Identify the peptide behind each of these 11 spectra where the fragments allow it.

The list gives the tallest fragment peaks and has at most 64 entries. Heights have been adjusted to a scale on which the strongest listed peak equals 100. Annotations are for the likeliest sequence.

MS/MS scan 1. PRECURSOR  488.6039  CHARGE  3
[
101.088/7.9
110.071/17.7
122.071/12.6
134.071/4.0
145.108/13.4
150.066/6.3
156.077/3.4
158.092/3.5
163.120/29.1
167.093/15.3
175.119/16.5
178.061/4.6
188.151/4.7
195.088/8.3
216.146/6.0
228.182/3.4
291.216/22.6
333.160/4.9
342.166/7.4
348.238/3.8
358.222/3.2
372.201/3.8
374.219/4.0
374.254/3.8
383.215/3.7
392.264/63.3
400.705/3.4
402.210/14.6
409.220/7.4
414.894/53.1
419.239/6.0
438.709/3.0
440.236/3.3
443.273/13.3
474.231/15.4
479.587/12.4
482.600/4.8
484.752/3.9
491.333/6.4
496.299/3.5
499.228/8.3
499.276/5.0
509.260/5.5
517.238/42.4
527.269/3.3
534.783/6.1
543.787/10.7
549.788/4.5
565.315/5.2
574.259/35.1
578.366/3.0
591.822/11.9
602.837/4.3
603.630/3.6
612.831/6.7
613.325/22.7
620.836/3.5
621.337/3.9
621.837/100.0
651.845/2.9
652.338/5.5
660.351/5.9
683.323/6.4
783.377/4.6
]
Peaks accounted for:
| m/z | ion |
|---|---|
| 175.119 | y(1) |
| 383.215 | y(3) |
| 496.299 | y(4) |
| 602.837 | y(9)++ |
| 484.752 | b(6)++ |
| 158.092 | y(1)-NH3 |
| 482.600 | precursor-H2O+++ |
| 110.071 | immonium H |
| 145.108 | whole tag |
Top candidate: (itraq4)-DTHK(itraq4)SE(-h2o)IAHR, 0.20 or (itraq4)-DTHK(itraq4)S(-h2o)EIAHR, 0.10

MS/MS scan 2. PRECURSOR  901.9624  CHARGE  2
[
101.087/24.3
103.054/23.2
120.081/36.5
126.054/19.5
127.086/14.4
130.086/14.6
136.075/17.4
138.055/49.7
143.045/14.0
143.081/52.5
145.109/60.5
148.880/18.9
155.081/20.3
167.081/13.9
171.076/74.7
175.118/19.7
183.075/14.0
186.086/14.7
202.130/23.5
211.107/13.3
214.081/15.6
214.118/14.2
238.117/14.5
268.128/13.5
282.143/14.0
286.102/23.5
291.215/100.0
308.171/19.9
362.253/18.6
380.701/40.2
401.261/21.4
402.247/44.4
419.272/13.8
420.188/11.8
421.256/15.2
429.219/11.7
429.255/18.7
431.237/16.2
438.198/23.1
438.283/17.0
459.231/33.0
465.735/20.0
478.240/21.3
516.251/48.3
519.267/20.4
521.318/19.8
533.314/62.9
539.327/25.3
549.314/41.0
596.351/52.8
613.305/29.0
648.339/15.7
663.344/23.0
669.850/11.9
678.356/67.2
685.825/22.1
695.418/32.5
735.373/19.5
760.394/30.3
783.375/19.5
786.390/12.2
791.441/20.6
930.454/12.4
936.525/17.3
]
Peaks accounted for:
| m/z | ion |
|---|---|
| 291.215 | y(1) |
| 419.272 | y(2) |
| 533.314 | y(3) |
| 648.339 | y(4) |
| 735.373 | y(5) |
| 308.171 | b(1) |
| 421.256 | b(2) |
| 549.314 | b(3) |
| 678.356 | b(4) |
| 791.441 | b(5) |
| 401.261 | y(2)-H2O |
| 402.247 | y(2)-NH3 |
| 521.318 | a(3) |
| 136.075 | immonium Y |
| 145.109 | whole tag |
Top candidate: (itraq4)-YLQEIYNSN(deam)NQK(itraq4), 0.95
Matched intensity: 32%; Bonds covered: 10 of 11; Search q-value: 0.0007; Protein: Fibrinogen gamma chain (FGG, P02679); Order not shown by the fragments: Y6-N7

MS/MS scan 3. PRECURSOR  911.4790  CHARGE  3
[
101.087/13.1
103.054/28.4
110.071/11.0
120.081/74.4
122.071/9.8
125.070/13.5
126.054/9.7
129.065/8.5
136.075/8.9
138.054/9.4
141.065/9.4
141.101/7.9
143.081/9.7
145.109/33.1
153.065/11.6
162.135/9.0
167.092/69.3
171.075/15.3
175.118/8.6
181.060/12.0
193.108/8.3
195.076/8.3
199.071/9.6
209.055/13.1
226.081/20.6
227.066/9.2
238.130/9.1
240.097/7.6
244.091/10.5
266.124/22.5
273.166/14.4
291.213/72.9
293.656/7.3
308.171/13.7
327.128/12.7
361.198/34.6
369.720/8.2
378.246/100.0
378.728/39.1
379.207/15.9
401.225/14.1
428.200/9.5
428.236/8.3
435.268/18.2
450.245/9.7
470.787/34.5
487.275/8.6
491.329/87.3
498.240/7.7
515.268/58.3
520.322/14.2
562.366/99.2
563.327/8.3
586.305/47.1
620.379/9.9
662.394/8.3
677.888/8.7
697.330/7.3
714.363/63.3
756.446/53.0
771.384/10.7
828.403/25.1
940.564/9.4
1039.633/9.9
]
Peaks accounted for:
| m/z | ion |
|---|---|
| 291.213 | y(1) |
| 378.246 | y(2) |
| 491.329 | y(3) |
| 562.366 | y(4) |
| 756.446 | y(5) |
| 378.728 | y(5)++ |
| 435.268 | y(6)++ |
| 940.564 | y(7) |
| 470.787 | y(7)++ |
| 1039.633 | y(8) |
| 520.322 | y(8)++ |
| 620.379 | y(10)++ |
| 677.888 | y(11)++ |
| 273.166 | b(1) |
| 401.225 | b(2) |
| 515.268 | b(3) |
| 586.305 | b(4) |
| 714.363 | b(5) |
| 771.384 | b(6) |
| 828.403 | b(7) |
| 369.720 | y(5)-H2O++ |
| 498.240 | b(3)-NH3 |
| 697.330 | b(5)-NH3 |
| 487.275 | a(3) |
| 238.130 | internal H(cam)A-CO |
| 244.091 | internal QD |
| 266.124 | internal H(cam)A |
| 308.171 | internal LH(cam) |
| 379.207 | internal ALH(cam) |
| 450.245 | internal ALH(cam)A |
| 110.071 | immonium H |
| 120.081 | immonium F |
| 145.109 | whole tag |
Top candidate: (itraq4)-QQNAQGGFSSTQDTVVALH(cam)ALSK(itraq4), 0.90
Matched intensity: 71%; Bonds covered: 17 of 22; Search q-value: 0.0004; Protein: Alpha-2-macroglobulin (A2M, P01023); Order not shown by the fragments: F8-Q12, T14-V15

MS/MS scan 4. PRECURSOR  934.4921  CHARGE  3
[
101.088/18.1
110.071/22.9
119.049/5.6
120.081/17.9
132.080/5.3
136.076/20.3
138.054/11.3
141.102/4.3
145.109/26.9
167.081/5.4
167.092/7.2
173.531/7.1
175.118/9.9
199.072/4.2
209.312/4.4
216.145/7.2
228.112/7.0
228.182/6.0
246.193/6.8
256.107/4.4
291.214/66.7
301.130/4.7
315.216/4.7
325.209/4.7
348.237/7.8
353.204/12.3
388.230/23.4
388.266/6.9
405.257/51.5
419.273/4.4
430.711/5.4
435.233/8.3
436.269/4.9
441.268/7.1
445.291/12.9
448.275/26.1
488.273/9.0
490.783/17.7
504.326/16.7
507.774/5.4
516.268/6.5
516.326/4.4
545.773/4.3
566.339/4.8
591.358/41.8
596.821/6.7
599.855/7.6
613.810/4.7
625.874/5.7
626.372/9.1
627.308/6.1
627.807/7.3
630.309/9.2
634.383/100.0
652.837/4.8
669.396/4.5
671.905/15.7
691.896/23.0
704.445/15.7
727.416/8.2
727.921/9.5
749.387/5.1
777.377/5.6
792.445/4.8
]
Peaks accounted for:
| m/z | ion |
|---|---|
| 291.214 | y(1) |
| 405.257 | y(2) |
| 504.326 | y(3) |
| 591.358 | y(4) |
| 704.445 | y(5) |
| 634.383 | y(8)++ |
| 691.896 | y(9)++ |
| 727.416 | y(10)++ |
| 216.145 | b(1) |
| 353.204 | b(2) |
| 516.268 | b(3) |
| 630.309 | b(5) |
| 777.377 | b(6) |
| 388.230 | y(2)-NH3 |
| 625.874 | y(8)-NH3++ |
| 430.711 | b(7)-H2O++ |
| 325.209 | a(2) |
| 488.273 | a(3) |
| 749.387 | a(6) |
| 301.130 | internal HY |
| 436.269 | internal K(itraq4)Y |
| 110.071 | immonium H |
| 120.081 | immonium F |
| 136.076 | immonium Y |
| 145.109 | whole tag |
| 727.921 | y(10)++ isotope |
Top candidate: (itraq4)-AHYGGFTVQNEAN(deam)K(itraq4)YQISVNK(itraq4), 0.75 or (itraq4)-AHYGGFTVQNEANK(itraq4)YQ(deam)ISVNK(itraq4), 0.10 or (itraq4)-AHYGGFTVQNEANK(itraq4)YQISVNK(itraq4) with an M+1 precursor, 0.05
Protein: Fibrinogen beta chain (FGB, P02675)

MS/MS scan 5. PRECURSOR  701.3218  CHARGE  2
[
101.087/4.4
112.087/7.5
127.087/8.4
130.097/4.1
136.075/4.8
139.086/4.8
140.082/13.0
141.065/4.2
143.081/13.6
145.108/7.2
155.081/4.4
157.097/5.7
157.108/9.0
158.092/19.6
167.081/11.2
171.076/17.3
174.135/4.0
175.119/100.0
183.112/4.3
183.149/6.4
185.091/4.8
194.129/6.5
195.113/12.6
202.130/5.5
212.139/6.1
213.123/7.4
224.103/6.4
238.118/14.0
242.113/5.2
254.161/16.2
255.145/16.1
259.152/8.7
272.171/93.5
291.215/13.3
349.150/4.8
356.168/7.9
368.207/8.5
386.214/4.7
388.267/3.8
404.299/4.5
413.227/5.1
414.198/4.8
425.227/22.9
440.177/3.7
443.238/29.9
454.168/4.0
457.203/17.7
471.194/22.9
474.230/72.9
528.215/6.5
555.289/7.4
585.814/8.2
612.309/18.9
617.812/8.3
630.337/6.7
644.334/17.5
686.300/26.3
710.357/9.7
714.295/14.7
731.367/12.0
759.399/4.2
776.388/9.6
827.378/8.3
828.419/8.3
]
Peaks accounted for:
| m/z | ion |
|---|---|
| 175.119 | y(1) |
| 272.171 | y(2) |
| 474.230 | y(4) |
| 356.168 | b(2) |
| 471.194 | b(3) |
| 528.215 | b(4) |
| 714.295 | b(5) |
| 827.378 | b(6) |
| 157.108 | y(1)-H2O |
| 158.092 | y(1)-NH3 |
| 254.161 | y(2)-H2O |
| 255.145 | y(2)-NH3 |
| 457.203 | y(4)-NH3 |
| 454.168 | b(3)-NH3 |
| 686.300 | a(5) |
| 112.087 | immonium R-NH3 |
| 145.108 | whole tag |
Top candidate: (itraq4)-D(-h2o)NDGWLTSDPR, 0.80 or (itraq4)-DND(-h2o)GWLTSDPR, 0.05
Protein: Fibrinogen beta chain (FGB, P02675)

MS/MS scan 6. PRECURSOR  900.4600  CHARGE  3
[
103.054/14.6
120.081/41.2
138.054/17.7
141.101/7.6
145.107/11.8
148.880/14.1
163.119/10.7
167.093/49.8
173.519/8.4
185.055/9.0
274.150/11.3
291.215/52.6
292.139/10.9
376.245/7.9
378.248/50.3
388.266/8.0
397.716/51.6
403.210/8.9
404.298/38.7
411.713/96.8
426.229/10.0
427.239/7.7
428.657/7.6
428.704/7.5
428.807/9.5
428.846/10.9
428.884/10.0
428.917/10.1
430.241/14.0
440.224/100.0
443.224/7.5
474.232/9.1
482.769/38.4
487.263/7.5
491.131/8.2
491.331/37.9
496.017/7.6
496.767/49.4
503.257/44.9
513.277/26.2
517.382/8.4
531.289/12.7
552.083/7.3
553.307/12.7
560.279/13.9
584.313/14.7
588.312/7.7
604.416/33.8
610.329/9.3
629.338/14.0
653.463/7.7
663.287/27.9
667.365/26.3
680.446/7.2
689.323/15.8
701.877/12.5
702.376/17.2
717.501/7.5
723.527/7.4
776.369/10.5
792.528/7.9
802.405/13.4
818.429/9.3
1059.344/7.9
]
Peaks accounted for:
| m/z | ion |
|---|---|
| 503.257 | y(5) |
| 663.287 | y(6) |
| 776.369 | y(7) |
| 274.150 | b(1) |
| 430.241 | b(3) |
| 531.289 | b(4) |
| 411.713 | b(6)++ |
| 440.224 | b(7)++ |
| 496.767 | b(8)++ |
| 553.307 | b(9)++ |
| 667.365 | b(11)++ |
| 513.277 | b(4)-H2O |
| 610.329 | b(5)-H2O |
| 701.877 | b(12)-H2O++ |
| 120.081 | immonium F |
| 145.107 | whole tag |
| 702.376 | b(12)-H2O++ isotope |
Top candidate: (itraq4)-EVGTPH(cam)GIILDSVDAAFIC(cam)PGSSR, 0.40

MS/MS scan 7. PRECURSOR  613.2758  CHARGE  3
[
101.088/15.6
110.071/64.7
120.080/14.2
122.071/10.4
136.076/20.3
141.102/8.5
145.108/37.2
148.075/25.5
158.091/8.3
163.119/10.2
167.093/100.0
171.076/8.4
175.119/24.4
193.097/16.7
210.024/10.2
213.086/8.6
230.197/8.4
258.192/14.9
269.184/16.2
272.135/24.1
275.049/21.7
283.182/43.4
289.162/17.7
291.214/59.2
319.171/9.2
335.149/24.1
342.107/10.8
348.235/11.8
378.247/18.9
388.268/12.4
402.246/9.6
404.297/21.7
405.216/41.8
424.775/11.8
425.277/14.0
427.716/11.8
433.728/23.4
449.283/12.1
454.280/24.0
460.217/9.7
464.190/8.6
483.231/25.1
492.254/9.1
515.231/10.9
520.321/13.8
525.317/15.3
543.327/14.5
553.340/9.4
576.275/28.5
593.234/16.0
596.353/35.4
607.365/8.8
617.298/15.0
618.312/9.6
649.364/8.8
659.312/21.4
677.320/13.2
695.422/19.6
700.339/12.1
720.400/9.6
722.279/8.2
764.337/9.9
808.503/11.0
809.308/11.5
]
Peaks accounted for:
| m/z | ion |
|---|---|
| 175.119 | y(1) |
| 335.149 | y(2) |
| 464.190 | y(3) |
| 593.234 | y(4) |
| 722.279 | y(5) |
| 809.308 | y(6) |
| 258.192 | b(1) |
| 283.182 | b(3)++ |
| 405.216 | b(5)++ |
| 433.728 | b(6)++ |
| 158.091 | y(1)-NH3 |
| 230.197 | a(1) |
| 110.071 | immonium H |
| 136.076 | immonium Y |
| 145.108 | whole tag |
Top candidate: (itraq4)-IIH(cam)EDGYSEEEC(cam)R, 0.70

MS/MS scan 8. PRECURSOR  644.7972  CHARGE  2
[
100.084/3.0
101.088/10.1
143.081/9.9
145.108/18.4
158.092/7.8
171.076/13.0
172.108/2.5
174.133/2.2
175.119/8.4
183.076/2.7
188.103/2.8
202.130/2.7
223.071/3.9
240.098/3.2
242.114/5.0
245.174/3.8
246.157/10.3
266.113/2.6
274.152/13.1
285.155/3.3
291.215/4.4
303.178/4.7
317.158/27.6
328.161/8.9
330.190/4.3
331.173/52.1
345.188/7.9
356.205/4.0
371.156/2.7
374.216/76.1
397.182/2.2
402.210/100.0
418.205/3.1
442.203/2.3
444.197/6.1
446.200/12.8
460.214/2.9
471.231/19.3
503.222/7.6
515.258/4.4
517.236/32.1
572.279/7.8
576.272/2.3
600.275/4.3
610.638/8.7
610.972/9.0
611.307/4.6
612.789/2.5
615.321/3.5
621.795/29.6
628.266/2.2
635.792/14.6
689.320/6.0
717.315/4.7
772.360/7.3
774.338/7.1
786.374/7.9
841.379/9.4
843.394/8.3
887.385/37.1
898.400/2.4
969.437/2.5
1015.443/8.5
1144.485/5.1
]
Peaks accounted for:
| m/z | ion |
|---|---|
| 175.119 | y(1) |
| 246.157 | y(2) |
| 303.178 | y(3) |
| 576.272 | y(6) |
| 689.320 | y(7) |
| 786.374 | y(8) |
| 843.394 | y(9) |
| 202.130 | b(1) |
| 317.158 | b(2) |
| 446.200 | b(3) |
| 503.222 | b(4) |
| 600.275 | b(5) |
| 158.092 | y(1)-NH3 |
| 174.133 | a(1) |
| 418.205 | a(3) |
| 572.279 | a(5) |
| 635.792 | precursor-H2O++ |
| 145.108 | whole tag |
Top candidate: (itraq4)-GDEGPP(ox)GSEGAR, 0.70

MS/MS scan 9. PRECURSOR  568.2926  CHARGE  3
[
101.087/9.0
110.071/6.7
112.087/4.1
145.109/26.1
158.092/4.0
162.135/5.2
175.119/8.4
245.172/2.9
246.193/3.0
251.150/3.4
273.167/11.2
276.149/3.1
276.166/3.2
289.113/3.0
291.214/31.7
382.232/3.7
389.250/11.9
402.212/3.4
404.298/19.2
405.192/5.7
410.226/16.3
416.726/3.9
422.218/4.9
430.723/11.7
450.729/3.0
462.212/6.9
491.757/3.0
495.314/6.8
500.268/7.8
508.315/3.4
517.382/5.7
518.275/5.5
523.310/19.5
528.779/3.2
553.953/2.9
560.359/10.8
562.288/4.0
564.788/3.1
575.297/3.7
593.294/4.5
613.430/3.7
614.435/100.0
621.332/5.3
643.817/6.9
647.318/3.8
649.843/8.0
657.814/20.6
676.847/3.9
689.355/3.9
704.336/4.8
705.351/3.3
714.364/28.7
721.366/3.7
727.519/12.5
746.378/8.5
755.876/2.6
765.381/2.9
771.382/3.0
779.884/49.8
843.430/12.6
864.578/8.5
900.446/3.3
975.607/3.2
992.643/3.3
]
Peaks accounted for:
| m/z | ion |
|---|---|
| 175.119 | y(1) |
| 276.166 | y(2) |
| 389.250 | y(3) |
| 689.355 | y(6) |
| 746.378 | y(7) |
| 843.430 | y(8) |
| 422.218 | y(8)++ |
| 500.268 | y(9)++ |
| 564.788 | y(10)++ |
| 621.332 | y(11)++ |
| 276.149 | b(1) |
| 462.212 | b(2) |
| 575.297 | b(3) |
| 704.336 | b(4) |
| 430.723 | b(5)++ |
| 593.294 | b(9)++ |
| 657.814 | b(10)++ |
| 158.092 | y(1)-NH3 |
| 491.757 | y(9)-NH3++ |
| 705.351 | b(11)-H2O++ |
| 755.876 | b(12)-H2O++ |
| 562.288 | precursor-H2O+++ |
| 112.087 | immonium R-NH3 |
| 145.109 | whole tag |
Top candidate: (itraq4)-ME(cam)LERPGGNEITR, 0.60 or (itraq4)-MELE(cam)RPGGNEITR, 0.10

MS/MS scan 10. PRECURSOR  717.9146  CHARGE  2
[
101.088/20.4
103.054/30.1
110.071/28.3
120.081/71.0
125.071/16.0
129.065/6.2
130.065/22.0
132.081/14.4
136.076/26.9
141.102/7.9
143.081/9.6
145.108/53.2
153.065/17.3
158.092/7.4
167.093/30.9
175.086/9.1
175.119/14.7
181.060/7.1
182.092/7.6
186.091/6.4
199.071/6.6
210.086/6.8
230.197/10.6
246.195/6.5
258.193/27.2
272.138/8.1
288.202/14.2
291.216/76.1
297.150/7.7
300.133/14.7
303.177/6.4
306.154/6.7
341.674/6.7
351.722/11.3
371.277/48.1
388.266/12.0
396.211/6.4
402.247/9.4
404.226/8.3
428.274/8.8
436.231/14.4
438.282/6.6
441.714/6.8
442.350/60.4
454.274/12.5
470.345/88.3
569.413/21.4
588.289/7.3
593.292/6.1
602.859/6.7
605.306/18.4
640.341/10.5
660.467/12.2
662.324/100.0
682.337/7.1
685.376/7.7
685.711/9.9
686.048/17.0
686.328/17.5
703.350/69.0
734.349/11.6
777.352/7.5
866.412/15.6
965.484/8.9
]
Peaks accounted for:
| m/z | ion |
|---|---|
| 175.119 | y(1) |
| 303.177 | y(2) |
| 404.226 | y(3) |
| 703.350 | y(5) |
| 866.412 | y(6) |
| 965.484 | y(7) |
| 258.193 | b(1) |
| 371.277 | b(2) |
| 470.345 | b(3) |
| 569.413 | b(4) |
| 158.092 | y(1)-NH3 |
| 686.328 | y(5)-NH3 |
| 230.197 | a(1) |
| 442.350 | a(3) |
| 136.076 | immonium Y |
| 145.108 | whole tag |
Top candidate: (itraq4)-LLVVYP(ox)WTQR, 0.50 or (itraq4)-LLVVYPW(ox)TQR, 0.25

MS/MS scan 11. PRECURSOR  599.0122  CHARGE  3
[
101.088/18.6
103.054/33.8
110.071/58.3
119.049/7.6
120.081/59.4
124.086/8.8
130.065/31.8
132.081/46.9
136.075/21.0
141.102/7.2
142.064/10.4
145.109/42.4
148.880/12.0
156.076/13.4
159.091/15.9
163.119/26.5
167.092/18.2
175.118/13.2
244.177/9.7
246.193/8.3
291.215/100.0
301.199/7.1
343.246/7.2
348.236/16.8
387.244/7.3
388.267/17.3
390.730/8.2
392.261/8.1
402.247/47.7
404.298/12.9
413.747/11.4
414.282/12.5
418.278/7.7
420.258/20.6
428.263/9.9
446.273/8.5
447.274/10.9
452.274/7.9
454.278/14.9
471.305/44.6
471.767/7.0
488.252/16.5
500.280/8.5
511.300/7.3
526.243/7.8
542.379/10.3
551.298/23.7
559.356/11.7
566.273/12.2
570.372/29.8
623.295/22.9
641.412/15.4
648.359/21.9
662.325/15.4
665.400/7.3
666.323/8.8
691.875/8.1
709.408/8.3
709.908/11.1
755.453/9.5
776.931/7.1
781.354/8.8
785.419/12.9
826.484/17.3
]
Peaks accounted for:
| m/z | ion |
|---|---|
| 156.076 | y(1) |
| 785.419 | y(4) |
| 244.177 | b(1) |
| 343.246 | b(2) |
| 414.282 | b(3) |
| 471.305 | b(4) |
| 570.372 | b(5) |
| 641.412 | b(6) |
| 755.453 | b(7) |
| 826.484 | b(8) |
| 542.379 | a(5) |
| 110.071 | immonium H |
| 136.075 | immonium Y |
| 145.109 | whole tag |
Top candidate: (itraq4)-VVAGVANALAH(cam)K(itraq4)YH, 0.50 or (itraq4)-VVAGVANALAHK(itraq4)YH(cam), 0.10

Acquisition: This one is from Homo sapiens. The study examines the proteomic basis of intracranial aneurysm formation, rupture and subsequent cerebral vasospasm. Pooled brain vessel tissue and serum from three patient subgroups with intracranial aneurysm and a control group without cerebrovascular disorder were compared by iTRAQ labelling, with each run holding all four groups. Sample conditions: material: brain vessel tissue; groups in itraq mix: control and three intracranial aneurysm subgroups (pooled). Protease for the digest: trypsin. Run on LTQ Orbitrap, fragmented with HCD.